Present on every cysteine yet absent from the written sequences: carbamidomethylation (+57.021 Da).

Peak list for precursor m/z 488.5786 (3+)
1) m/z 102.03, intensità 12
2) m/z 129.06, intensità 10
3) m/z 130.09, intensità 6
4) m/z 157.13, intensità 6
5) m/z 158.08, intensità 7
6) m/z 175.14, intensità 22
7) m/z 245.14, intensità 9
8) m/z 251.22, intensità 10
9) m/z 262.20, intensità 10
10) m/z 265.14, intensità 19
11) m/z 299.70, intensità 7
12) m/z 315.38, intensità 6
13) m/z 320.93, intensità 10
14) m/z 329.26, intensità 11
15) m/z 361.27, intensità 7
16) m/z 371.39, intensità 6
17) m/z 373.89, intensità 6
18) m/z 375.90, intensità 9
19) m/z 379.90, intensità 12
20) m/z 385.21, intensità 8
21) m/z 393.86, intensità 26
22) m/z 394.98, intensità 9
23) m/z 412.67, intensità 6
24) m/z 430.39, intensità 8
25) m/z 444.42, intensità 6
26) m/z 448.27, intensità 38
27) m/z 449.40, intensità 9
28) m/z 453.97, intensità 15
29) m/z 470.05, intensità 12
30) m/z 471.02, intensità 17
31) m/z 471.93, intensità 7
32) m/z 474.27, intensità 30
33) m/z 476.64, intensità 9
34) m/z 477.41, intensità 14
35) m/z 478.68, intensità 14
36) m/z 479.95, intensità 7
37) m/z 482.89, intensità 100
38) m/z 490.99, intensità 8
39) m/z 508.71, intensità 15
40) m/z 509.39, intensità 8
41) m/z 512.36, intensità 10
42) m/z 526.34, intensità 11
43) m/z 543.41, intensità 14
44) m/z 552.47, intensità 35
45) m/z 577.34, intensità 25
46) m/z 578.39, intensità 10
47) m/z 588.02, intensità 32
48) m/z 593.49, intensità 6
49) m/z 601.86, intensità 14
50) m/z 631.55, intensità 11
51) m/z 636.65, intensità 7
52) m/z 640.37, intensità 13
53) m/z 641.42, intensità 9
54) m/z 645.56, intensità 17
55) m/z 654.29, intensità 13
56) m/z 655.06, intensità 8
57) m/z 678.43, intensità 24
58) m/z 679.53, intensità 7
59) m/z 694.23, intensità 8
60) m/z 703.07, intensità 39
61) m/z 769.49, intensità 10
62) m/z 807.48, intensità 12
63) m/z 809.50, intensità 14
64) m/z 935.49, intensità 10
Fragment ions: 129.06: a1; 158.08: y1-NH3; 175.14: y1; 245.14: y2-NH3; 262.20: y2; 265.14: b4²⁺; 329.26: b5²⁺; 361.27: y3; 393.86: b6²⁺; 444.42: b7²⁺; 448.27: y4; 449.40: y4 M+1; 482.89: precursor-H2O³⁺; 508.71: b8²⁺; 543.41: b9-H2O²⁺; 552.47: b9²⁺; 577.34: y5; 578.39: y5 M+1; 601.86: b10²⁺; 640.37: b5-NH3; 645.56: b11²⁺ or y11-H2O²⁺; 654.29: y11²⁺; 678.43: y6; 679.53: y6 M+1; 807.48: y7; 935.49: y8
Assignment: RRSEQETESVSR
Probability correct: 99%
Modifications: none; Mass error: +1.0 ppm; Backbone bonds with an ion: 9 of 11; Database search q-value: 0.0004; Protein: Uncharacterized protein (TGME49_266080, S8EZ69); Protein positions: 472-483; Taxon: Toxoplasma gondii; Precursor neutral mass: 1462.714 Da; Order not fixed by the main ion series: R2-E4

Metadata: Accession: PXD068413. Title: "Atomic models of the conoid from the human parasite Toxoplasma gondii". The sample comes from Toxoplasma gondii. The digestion used trypsin. MS used: Orbitrap Eclipse. Fragments were measured at unit resolution, so match them within 0.5 m/z.